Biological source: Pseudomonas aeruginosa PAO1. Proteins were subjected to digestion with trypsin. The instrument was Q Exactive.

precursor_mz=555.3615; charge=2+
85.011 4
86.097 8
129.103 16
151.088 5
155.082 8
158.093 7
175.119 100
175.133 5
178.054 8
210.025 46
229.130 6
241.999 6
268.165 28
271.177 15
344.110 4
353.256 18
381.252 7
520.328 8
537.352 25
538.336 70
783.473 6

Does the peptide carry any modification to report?
None to report.

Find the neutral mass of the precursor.
That works out to 1108.708 Da: (m/z − 1.00728) × 2.

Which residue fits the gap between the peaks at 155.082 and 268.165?
With a residue mass of 113.084, leucine or isoleucine (L/I) matches the gap of 113.083.

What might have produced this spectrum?
1. GPLLRVSLVR	almost certain

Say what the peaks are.
m/z 86.097: imm. L/I
m/z 155.082: b2
m/z 158.093: y1-NH3
m/z 175.119: y1
m/z 268.165: b3
m/z 353.256: a4
m/z 381.252: b4
m/z 520.328: b5-NH3
m/z 537.352: b5